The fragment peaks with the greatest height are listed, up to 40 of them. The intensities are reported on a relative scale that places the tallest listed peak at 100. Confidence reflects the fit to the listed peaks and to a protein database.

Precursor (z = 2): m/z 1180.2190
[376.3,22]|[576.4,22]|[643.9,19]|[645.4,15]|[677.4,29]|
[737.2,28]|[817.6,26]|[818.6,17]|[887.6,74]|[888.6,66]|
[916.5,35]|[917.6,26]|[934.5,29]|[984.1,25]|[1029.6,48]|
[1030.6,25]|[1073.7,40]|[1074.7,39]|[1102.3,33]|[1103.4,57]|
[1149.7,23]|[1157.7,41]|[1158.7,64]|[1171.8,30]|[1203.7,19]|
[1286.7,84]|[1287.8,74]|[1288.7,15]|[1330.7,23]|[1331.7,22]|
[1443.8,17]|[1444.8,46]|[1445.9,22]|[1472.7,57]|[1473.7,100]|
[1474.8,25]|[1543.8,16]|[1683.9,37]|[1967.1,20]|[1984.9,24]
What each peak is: 376.3 = y(1), 576.4 = y(3), 677.4 = y(4), 887.6 = y(6), 1073.7 = y(7), 1330.7 = y(9), 1443.8 = y(10), 817.6 = b(3), 916.5 = b(4), 1029.6 = b(5), 1157.7 = b(6), 1286.7 = b(7), 643.9 = b(7)^2, 1472.7 = b(8), 737.2 = b(8)^2, 1967.1 = b(13)-17, 818.6 = b(3)+i, 917.6 = b(4)+i, 1030.6 = b(5)+i, 1287.8 = b(7)+i, 1331.7 = y(9)+i
Top candidate: (+229.16)-TK(+229.16)EVLQEWPLTTVK(+229.16) (secure)
Modifications: a TMT 6/10/11-plex tag on the N-terminus, a TMT 6/10/11-plex tag on K2 and a TMT 6/10/11-plex tag on K14 | Calculated monoisotopic mass: 2358.4131 Da | Precursor mass error: +4.4 ppm | Intensity explained: 52% | Protein match: Talin-2 (Tln2, Q71LX4) | Position in protein: 347-360 | Species: Mus musculus | Measured neutral mass: 2358.423 Da

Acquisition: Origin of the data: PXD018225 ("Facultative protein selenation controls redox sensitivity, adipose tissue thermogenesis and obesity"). Species sampled: Mus musculus. For digestion, trypsin was used. Note that the data were acquired on LTQ Orbitrap Velos with CID fragmentation. Fragments were measured at unit resolution, so match them within 0.5 m/z.